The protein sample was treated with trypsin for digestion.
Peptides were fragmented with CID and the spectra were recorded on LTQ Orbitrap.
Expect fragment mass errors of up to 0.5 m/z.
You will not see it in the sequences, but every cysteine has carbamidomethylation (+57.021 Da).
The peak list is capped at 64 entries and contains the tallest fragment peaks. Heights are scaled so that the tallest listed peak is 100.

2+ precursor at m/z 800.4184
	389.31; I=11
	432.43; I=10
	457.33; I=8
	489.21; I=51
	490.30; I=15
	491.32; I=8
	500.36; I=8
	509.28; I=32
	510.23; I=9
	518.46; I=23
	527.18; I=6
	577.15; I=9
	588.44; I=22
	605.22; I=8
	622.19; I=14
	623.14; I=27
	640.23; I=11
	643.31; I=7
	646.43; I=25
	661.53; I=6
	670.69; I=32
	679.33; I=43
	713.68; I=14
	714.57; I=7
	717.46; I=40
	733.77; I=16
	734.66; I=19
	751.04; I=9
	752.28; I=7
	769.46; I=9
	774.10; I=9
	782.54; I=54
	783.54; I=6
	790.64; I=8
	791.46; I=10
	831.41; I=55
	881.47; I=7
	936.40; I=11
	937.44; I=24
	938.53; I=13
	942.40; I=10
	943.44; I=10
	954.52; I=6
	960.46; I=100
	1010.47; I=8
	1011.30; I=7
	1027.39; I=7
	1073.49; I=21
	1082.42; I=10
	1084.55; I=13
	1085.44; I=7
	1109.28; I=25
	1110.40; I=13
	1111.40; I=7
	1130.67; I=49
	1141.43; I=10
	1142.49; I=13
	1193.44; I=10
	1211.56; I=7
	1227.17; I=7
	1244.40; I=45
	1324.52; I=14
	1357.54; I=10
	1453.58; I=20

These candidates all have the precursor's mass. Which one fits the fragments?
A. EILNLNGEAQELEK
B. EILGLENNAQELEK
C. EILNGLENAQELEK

C

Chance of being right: 99%
Assignments:
y3 389.31
y4-18 500.36
b5-18 509.28
y4 518.46
b5 527.18
y11^2 or b6-17 623.14
b6 640.23
y5 646.43
y12^2 679.33
y6 717.46
b7 769.46
prec-18^2 791.46
y7 831.41
b9-18 936.40
b9-17 937.44
b9-17 13C 938.53
y8-18 942.40
y8-17 943.44
b9 954.52
y8 960.46
y9 1073.49
b10 1082.42
y10 1130.67
b11-18 1193.44
b11 1211.56
y11 1244.40
b12 1324.52
y12 1357.54
b13 1453.58